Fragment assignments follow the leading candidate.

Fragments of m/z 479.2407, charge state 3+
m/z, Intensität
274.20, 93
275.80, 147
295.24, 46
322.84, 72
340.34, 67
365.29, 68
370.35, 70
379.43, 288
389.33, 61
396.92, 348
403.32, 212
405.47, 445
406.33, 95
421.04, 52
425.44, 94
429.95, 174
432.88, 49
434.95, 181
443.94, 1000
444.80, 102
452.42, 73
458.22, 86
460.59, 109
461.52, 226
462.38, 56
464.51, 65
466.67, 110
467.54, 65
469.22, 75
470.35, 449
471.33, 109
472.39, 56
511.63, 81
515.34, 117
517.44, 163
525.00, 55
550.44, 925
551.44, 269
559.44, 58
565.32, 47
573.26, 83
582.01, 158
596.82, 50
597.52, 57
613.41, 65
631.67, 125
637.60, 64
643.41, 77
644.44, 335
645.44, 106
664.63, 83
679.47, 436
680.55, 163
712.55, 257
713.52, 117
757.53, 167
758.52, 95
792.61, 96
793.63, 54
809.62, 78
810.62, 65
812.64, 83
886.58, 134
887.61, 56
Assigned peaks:
m/z 274.20: y2+
m/z 275.80: y4++
m/z 322.84: b6++
m/z 340.34: y5++
m/z 370.35: b7-H2O++
m/z 379.43: b7++
m/z 396.92: y6++
m/z 403.32: y3+
m/z 443.94: b8++
m/z 461.52: y7++
m/z 515.34: b5+
m/z 517.44: b9++
m/z 550.44: y4+
m/z 551.44: y4+ iso1
m/z 582.01: b10++
m/z 631.67: b11++
m/z 644.44: b6+
m/z 645.44: b6+ iso1
m/z 679.47: y5+
m/z 680.55: y5+ iso1
m/z 757.53: b7+
m/z 758.52: b7+ iso1
m/z 792.61: y6+
m/z 793.63: y6+ iso1
m/z 886.58: b8+
m/z 887.61: b8+ iso1
Putative peptide: DKDGVELEFEVR, very strong
Modifications: none
Intensity explained: 60%
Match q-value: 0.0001
From protein: FAD-binding domain-containing protein (SELMODRAFT_445903, D8SM72)
Protein's organism: Selaginella moellendorffii
Residues the ladder does not order: D1-V5

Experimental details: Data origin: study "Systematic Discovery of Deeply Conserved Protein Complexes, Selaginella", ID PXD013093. Origin (species): Selaginella moellendorffii. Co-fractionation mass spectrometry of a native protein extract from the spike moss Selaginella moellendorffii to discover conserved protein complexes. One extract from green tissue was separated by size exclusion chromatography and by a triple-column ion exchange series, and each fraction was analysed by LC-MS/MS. Protease used: trypsin. Instrument: Orbitrap Fusion Lumos. Fragments were measured at unit resolution, so match them within 0.5 m/z.